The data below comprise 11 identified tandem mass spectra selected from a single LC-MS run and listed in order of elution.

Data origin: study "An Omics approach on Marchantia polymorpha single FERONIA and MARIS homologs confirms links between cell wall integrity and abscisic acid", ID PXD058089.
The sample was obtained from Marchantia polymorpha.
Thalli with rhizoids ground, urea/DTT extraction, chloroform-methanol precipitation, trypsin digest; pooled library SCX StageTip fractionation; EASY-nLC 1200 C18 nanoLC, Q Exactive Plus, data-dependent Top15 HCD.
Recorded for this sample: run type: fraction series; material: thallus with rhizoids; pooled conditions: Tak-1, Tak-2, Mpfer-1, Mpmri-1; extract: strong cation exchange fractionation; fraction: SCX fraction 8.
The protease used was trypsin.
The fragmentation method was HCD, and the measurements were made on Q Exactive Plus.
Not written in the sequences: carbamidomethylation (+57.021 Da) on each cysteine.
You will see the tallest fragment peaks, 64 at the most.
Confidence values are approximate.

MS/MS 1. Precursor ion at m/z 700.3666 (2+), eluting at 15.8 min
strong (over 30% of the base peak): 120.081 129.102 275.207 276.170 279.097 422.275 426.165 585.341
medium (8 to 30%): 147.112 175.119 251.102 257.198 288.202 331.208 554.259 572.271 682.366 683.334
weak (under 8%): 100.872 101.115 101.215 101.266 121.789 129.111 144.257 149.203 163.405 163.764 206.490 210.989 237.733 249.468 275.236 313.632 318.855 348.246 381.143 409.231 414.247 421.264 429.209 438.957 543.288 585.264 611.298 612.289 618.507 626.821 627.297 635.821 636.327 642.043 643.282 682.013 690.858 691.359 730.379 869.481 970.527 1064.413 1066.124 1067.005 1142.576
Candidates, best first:
* KQGDTPTKPDVGR as its M+1 isotope, probable, 85%
From protein: non-specific serine/threonine protein kinase (AXG93_2587s1380, A0A176WSA1)
Fragment annotation:
* 129.111 = imm R
* 175.119 = y1+
* 331.208 = y3+
* 429.209 = b4+
* 543.288 = y5+
* 626.821 = y12-H2O++
* 635.821 = y12++
* 636.327 = y12++ M+1
* 690.858 = precursor-H2O++
* 691.359 = precursor-NH3++
* 869.481 = y8+
* 970.527 = y9+
* 1142.576 = y11+

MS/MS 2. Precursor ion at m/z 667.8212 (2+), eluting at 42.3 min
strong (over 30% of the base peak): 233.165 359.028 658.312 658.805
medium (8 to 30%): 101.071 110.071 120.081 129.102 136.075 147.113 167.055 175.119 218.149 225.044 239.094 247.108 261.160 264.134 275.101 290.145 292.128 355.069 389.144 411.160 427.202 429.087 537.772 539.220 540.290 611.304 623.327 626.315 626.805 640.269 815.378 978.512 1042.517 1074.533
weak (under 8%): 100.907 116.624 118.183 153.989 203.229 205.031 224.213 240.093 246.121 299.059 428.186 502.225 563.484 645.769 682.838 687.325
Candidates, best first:
* QYNLQM(ox)LHDR as its M+1 isotope, secure, 99%
From protein: Eukaryotic translation initiation factor 3 subunit E (AXG93_3960s1480, A0A176VI58)
Fragment annotation:
* 101.071 = a1+
* 110.071 = imm H
* 136.075 = imm Y
* 175.119 = y1+
* 264.134 = a2+
* 275.101 = b2-NH3+
* 290.145 = y2+
* 292.128 = b2+
* 389.144 = b3-NH3+
* 427.202 = y3+
* 502.225 = b4-NH3+
* 540.290 = y4+
* 623.327 = y5-CH4SO+
* 658.312 = precursor-H2O++
* 658.805 = precursor-NH3++
* 687.325 = y5+
* 815.378 = y6+
* 978.512 = y8-CH4SO+
* 1042.517 = y8+

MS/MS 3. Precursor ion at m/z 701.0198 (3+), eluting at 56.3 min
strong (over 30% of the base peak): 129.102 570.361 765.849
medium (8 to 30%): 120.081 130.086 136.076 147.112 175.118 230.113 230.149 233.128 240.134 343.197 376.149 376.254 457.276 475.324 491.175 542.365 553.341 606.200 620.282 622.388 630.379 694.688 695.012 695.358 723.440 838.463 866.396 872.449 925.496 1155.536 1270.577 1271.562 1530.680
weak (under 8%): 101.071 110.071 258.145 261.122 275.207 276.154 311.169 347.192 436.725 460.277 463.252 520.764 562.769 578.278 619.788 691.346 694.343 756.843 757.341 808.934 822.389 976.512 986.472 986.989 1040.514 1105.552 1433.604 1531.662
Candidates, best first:
* KGGHEEVEKEDMVGLLAEK as its M+3 isotope, probable, 90%
From protein: GrpE protein homolog (Mp_7g19490, A0AAF6C1G5)
Fragment annotation:
* 110.071 = imm H
* 129.102 = y1-H2O+
* 130.086 = y1-NH3+
* 147.112 = y1+
* 258.145 = y2-H2O+
* 276.154 = y2+
* 347.192 = y3+
* 460.277 = y4+
* 619.788 = b11++
* 620.282 = b6-H2O+
* 630.379 = y6+
* 694.343 = precursor-NH3+++
* 866.396 = b8+

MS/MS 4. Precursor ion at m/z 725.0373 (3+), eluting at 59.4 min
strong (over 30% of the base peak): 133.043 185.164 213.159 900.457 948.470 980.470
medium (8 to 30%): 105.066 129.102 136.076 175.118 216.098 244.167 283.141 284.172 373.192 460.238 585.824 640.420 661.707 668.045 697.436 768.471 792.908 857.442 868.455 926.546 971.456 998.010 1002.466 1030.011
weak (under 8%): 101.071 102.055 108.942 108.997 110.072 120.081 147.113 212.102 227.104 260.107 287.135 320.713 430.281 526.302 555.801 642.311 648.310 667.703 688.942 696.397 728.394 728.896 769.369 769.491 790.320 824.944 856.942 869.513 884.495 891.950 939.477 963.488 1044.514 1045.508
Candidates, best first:
* IVCSQEREPM(ox)GTAGPLALAR as its M+1 isotope, probable, 95%
From protein: mannose-1-phosphate guanylyltransferase (AXG93_4893s1040, A0A176WHS8)
Fragment annotation:
* 101.071 = imm Q
* 102.055 = imm E
* 133.043 = imm C(cam)
* 175.118 = y1+
* 185.164 = a2+
* 213.159 = b2+
* 216.098 = int(SQ)
* 227.104 = int(EP)
* 260.107 = int(VC)
* 287.135 = int(GTAG)
* 320.713 = y6++
* 373.192 = b3+
* 430.281 = y4+
* 585.824 = y12++
* 640.420 = y6+
* 696.397 = y14-CH4SO++
* 697.436 = y7+
* 728.394 = y14++
* 728.896 = y14++ M+1
* 768.471 = y8+
* 792.908 = y15++
* 824.944 = y16-CH4SO++
* 856.942 = y16++
* 857.442 = y16++ M+1
* 868.455 = y17-CH4SO++
* 869.513 = y9+
* 891.950 = y17-NH3++
* 900.457 = y17++
* 926.546 = y10+
* 948.470 = y18-CH4SO++
* 971.456 = y18-H2O++
* 980.470 = y18++
* 998.010 = y19-CH4SO++
* 1002.466 = b8+
* 1030.011 = y19++

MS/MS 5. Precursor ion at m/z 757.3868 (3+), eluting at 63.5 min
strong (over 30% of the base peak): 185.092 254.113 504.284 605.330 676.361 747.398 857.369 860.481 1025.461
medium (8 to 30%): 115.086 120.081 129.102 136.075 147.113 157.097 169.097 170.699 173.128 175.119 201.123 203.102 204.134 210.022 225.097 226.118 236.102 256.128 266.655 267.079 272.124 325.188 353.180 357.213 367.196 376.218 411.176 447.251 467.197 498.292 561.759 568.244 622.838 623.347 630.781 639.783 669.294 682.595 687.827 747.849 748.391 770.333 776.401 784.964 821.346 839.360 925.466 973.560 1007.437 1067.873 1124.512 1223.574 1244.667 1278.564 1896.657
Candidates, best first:
* SHNQTTTSPAPSSILAATGATAGK as its M+1 isotope, secure, 99%
From protein: Auxin transport protein BIG (AXG93_4324s1370, A0A176VZX8)
Fragment annotation:
* 129.102 = y1-H2O+
* 147.113 = y1+
* 157.097 = int(SP-CO)
* 169.097 = int(PA)
* 173.128 = int(SI-CO)
* 185.092 = int(SP)
* 201.123 = int(SI)
* 203.102 = int(TT)
* 204.134 = y2+
* 225.097 = b2+
* 254.113 = int(PSS-H2O)
* 256.128 = int(SPA)
* 272.124 = int(PSS)
* 353.180 = int(SPAP)
* 357.213 = int(LAAT)
* 376.218 = y4+
* 447.251 = y5+
* 467.197 = b4+
* 498.292 = int(PSSIL)
* 504.284 = y6+
* 561.759 = b11++
* 568.244 = b5+
* 605.330 = y7+
* 622.838 = y14++
* 639.783 = b13-H2O++
* 669.294 = b6+
* 676.361 = y8+
* 747.398 = y9+
* 770.333 = b7+
* 839.360 = b8-H2O+
* 857.369 = b8+
* 860.481 = y10+
* 973.560 = y11+
* 1007.437 = b10-H2O+
* 1025.461 = b10+
* 1244.667 = y14+
* 1278.564 = b13-H2O+

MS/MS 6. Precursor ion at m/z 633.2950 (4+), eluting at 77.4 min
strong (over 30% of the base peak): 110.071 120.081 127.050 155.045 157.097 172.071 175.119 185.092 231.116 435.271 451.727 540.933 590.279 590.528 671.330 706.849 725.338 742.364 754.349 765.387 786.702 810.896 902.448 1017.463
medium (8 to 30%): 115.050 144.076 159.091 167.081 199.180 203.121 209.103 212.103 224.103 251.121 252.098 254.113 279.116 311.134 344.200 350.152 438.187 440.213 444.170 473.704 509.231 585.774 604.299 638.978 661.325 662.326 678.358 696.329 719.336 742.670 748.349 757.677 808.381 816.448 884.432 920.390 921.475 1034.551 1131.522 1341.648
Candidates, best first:
* GNPSSGDFFHAAPNIDHSQDFIR as its M+1 isotope, secure, 99%
Fragment annotation:
* 110.071 = imm H
* 120.081 = imm F
* 144.076 = a2+
* 155.045 = b2-NH3+
* 157.097 = int(PS-CO)
* 167.081 = int(PS-H2O)
* 172.071 = b2+
* 175.119 = y1+
* 185.092 = int(PS)
* 209.103 = int(HA)
* 212.103 = int(NP)
* 252.098 = b3-NH3+
* 435.271 = y3+
* 440.213 = int(PNID)
* 444.170 = int(PSSGD)
* 451.727 = y7++
* 540.933 = y14+++
* 590.279 = y21++++
* 590.528 = y21++++ M+1
* 638.978 = y16+++
* 661.325 = y5-NH3+
* 662.326 = y11-H2O++
* 671.330 = y11++
* 678.358 = y5+
* 696.329 = y18+++
* 706.849 = y12++
* 725.338 = y19+++
* 742.364 = y13++
* 754.349 = y20+++
* 765.387 = y6+
* 786.702 = y21+++
* 810.896 = y14++
* 884.432 = y15++
* 902.448 = y7+
* 1341.648 = y11+

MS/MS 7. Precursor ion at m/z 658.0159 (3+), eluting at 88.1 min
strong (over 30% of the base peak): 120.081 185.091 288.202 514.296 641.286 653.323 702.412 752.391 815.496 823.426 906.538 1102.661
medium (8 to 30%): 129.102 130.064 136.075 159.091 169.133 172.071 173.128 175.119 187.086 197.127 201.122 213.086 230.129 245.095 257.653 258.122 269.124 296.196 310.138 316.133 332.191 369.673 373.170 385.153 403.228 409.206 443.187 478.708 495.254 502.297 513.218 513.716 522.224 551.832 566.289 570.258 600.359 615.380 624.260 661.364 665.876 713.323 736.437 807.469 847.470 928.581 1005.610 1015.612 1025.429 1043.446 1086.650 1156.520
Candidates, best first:
* KEDPGNPM(ox)ASLLSLVDLR as its M+1 isotope, secure, 98%
From protein: BTB domain-containing protein (AXG93_903s1160, A0A176W107)
Fragment annotation:
* 172.071 = int(GN)
* 173.128 = int(SL-CO)
* 175.119 = y1+
* 185.091 = int(DP-CO)
* 187.086 = b3++
* 201.122 = int(SL)
* 213.086 = int(DP)
* 245.095 = int(PM(ox))
* 269.124 = int(PGN)
* 288.202 = y2+
* 316.133 = int(PM(ox)A)
* 369.673 = b7++
* 373.170 = b3+
* 403.228 = y3+
* 443.187 = b8++
* 478.708 = b9++
* 502.297 = y4+
* 513.218 = b10-H2O++
* 513.716 = b10-NH3++
* 522.224 = b10++
* 570.258 = b11-NH3++
* 615.380 = y5+
* 624.260 = b6-NH3+
* 641.286 = b6+
* 665.876 = y12++
* 702.412 = y6+
* 815.496 = y7+
* 928.581 = y8+
* 1015.612 = y9+
* 1025.429 = b10-H2O+
* 1043.446 = b10+
* 1086.650 = y10+
* 1156.520 = b11+

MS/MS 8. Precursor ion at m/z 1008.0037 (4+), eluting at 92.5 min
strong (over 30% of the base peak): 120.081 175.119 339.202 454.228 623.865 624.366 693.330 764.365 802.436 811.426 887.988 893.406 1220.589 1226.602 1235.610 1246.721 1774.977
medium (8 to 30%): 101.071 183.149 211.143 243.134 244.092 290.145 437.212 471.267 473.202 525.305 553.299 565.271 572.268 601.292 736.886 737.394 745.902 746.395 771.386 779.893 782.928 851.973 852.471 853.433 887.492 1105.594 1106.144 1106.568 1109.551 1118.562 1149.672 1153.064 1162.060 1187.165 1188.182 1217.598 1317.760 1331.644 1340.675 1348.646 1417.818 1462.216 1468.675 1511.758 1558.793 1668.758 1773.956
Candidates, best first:
* ASQDAVSILHSTEEAEKPLAGTSFPLQDVLEAQQFDR as its M+1 isotope, secure, 99%
From protein: aspartate carbamoyltransferase (AXG93_1275s1060, A0A176VPE6)
Fragment annotation:
* 101.071 = imm Q
* 120.081 = imm F
* 175.119 = y1+
* 183.149 = int(PL-CO)
* 211.143 = int(PL)
* 243.134 = int(LE)
* 244.092 = int(QD)
* 290.145 = y2+
* 339.202 = int(PLQ)
* 437.212 = y3+
* 454.228 = int(PLQD)
* 473.202 = b5+
* 553.299 = int(PLQDV)
* 565.271 = y4+
* 572.268 = b6+
* 693.330 = y5+
* 764.365 = y6+
* 771.386 = y13-NH3++
* 779.893 = y13++
* 853.433 = y14++
* 893.406 = y7+
* 1109.551 = b11+
* 1118.562 = b22++
* 1153.064 = b23-H2O++
* 1162.060 = b23++
* 1220.589 = y10+
* 1226.602 = b24-H2O++
* 1235.610 = b24++
* 1331.644 = y11-NH3+
* 1340.675 = b26++
* 1348.646 = y11+
* 1462.216 = b28++
* 1468.675 = b14+
* 1511.758 = b29++
* 1558.793 = y13+
* 1668.758 = b16+

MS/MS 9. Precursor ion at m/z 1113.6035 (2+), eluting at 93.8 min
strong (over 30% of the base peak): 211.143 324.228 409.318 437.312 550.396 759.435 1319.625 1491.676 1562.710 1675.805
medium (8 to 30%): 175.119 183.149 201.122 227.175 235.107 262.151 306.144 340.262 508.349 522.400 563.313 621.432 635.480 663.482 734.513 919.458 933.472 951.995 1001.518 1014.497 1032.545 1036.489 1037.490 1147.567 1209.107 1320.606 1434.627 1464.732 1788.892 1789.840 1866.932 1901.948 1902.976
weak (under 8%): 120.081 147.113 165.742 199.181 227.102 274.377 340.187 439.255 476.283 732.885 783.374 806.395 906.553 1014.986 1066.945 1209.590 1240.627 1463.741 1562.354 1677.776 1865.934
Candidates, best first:
* IPLLIIAGDGDDLCPVSTISR as its M+1 isotope, probable, 90%
From protein: Carboxymethylenebutenolidase homolog (AXG93_1712s1090, A0A176W084)
Fragment annotation:
* 175.119 = y1+
* 183.149 = a2+
* 199.181 = int(LL-CO)
* 201.122 = int(IS)
* 211.143 = b2+
* 227.175 = int(LL)
* 262.151 = y2+
* 324.228 = b3+
* 340.262 = int(LLI)
* 409.318 = a4+
* 437.312 = b4+
* 476.283 = y4+
* 522.400 = a5+
* 550.396 = b5+
* 563.313 = y5+
* 621.432 = int(PLLIIA)
* 635.480 = a6+
* 663.482 = b6+
* 734.513 = b7+
* 759.435 = y7+
* 906.553 = b9+
* 919.458 = y8+
* 1032.545 = y9+
* 1147.567 = y10+
* 1319.625 = y12+
* 1434.627 = y13+
* 1491.676 = y14+
* 1562.710 = y15+
* 1675.805 = y16+
* 1788.892 = y17+
* 1901.948 = y18+

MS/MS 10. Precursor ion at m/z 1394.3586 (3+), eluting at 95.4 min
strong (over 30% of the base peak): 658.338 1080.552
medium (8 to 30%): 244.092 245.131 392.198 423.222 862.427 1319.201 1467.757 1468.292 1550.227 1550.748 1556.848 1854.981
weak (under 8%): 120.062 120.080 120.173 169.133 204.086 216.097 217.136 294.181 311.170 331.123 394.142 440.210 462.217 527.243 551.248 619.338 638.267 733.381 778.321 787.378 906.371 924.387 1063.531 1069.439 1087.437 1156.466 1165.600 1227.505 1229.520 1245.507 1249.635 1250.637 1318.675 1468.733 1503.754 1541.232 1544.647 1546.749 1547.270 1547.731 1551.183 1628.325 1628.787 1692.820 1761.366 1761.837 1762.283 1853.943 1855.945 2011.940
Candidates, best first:
* LMFMDGTGAYSAPAEPPIPVHVKDEPFTVPPVEPVNESL as its M+3 isotope, probable, 90%
From protein: Single-stranded DNA-binding protein (AXG93_1390s1230, A0A176W7U1)
Fragment annotation:
* 120.080 = imm F
* 216.097 = int(GTG)
* 217.136 = a2+
* 244.092 = int(NE)
* 245.131 = b2+
* 294.181 = int(VPP)
* 311.170 = int(PVN)
* 331.123 = int(NES)
* 392.198 = b3+
* 394.142 = int(FMD)
* 423.222 = int(PPVE)
* 440.210 = int(EPVN)
* 462.217 = y4+
* 527.243 = int(PVNES)
* 619.338 = int(PPVEPV)
* 638.267 = b5+
* 658.338 = y6+
* 778.321 = b7-H2O+
* 787.378 = y7+
* 906.371 = b9-H2O+
* 924.387 = b9+
* 1063.531 = y10-NH3+
* 1069.439 = b10-H2O+
* 1080.552 = y10+
* 1156.466 = b11-H2O+
* 1227.505 = b12-H2O+
* 1541.232 = b29-NH3++

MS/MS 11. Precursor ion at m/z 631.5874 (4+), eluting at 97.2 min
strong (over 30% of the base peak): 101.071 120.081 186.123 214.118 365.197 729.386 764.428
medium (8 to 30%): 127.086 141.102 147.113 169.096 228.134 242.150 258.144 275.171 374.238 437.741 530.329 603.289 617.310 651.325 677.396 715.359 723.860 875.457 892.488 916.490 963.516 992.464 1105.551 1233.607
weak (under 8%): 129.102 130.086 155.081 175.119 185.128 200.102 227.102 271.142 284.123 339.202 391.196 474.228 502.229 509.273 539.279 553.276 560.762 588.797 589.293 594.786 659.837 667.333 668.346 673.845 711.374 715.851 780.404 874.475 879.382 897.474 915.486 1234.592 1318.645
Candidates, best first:
* NVGPEITEHDLLQLAQSFGVVQK as its M+1 isotope, secure, 99%
Fragment annotation:
* 101.071 = imm Q
* 120.081 = imm F
* 127.086 = int(GP-CO)
* 129.102 = y1-H2O+
* 130.086 = y1-NH3+
* 147.113 = y1+
* 155.081 = int(GP)
* 185.128 = int(LA)
* 186.123 = a2+
* 200.102 = int(AQ)
* 214.118 = b2+
* 227.102 = int(PE)
* 228.134 = int(VQ)
* 242.150 = int(LQ)
* 258.144 = y2-NH3+
* 271.142 = b3+
* 275.171 = y2+
* 284.123 = int(GPE)
* 339.202 = y6++
* 374.238 = y3+
* 391.196 = int(SFGV)
* 437.741 = y8-H2O++
* 530.329 = y5+
* 594.786 = b11-NH3++
* 603.289 = b11++
* 651.325 = b12-NH3++
* 659.837 = b12++
* 677.396 = y6+
* 711.374 = b7+
* 715.359 = b13-NH3++
* 723.860 = b13++
* 764.428 = y7+
* 780.404 = b14++
* 874.475 = y8-H2O+
* 875.457 = y8-NH3+
* 892.488 = y8+
* 897.474 = y16-H2O++
* 963.516 = y9+